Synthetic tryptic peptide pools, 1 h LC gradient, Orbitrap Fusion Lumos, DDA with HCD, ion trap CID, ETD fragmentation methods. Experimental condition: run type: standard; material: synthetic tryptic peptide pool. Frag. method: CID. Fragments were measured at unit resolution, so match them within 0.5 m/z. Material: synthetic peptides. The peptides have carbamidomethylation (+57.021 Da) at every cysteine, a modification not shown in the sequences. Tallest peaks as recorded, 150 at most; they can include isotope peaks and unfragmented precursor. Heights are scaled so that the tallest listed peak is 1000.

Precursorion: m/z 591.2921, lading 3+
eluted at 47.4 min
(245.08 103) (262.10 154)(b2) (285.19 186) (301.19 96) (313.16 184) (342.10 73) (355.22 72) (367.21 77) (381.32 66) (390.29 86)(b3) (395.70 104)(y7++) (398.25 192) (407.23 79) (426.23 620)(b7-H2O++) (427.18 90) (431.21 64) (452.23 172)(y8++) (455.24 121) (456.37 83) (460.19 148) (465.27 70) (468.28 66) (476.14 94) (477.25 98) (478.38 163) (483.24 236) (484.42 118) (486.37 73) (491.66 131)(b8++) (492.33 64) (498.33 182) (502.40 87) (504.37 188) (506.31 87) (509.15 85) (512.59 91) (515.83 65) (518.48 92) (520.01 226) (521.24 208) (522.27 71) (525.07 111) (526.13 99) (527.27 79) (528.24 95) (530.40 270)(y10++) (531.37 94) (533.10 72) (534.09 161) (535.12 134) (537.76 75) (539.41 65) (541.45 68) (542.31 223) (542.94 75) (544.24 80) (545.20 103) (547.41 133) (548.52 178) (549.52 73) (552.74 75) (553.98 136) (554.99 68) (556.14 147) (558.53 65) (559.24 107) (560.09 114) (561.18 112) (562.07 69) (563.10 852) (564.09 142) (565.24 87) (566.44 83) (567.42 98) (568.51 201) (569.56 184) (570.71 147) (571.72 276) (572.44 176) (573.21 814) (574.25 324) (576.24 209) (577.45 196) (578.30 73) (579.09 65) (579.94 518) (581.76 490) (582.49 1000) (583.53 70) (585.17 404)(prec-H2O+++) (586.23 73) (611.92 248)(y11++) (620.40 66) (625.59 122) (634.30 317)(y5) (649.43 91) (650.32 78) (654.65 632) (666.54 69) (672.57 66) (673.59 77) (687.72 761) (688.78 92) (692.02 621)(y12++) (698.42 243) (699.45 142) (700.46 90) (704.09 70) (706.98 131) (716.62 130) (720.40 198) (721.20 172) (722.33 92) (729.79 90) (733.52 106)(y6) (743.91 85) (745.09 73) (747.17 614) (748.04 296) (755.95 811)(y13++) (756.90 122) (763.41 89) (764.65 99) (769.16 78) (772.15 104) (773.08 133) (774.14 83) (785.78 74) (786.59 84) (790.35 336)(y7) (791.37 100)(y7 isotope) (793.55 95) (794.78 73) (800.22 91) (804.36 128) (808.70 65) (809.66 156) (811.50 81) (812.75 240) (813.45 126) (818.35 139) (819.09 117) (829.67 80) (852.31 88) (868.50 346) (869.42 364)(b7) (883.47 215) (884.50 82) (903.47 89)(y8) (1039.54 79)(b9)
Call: FNQCYGVLGVLDHLH
Probability: 99%
Mods: only the fixed ones | Elemental formula: C80H118N22O22S | Calculated mass: 1770.8512 Da | Mass error: +1.9 ppm | Matched intensity: 20% | Backbone bonds with an ion: 8 of 14 | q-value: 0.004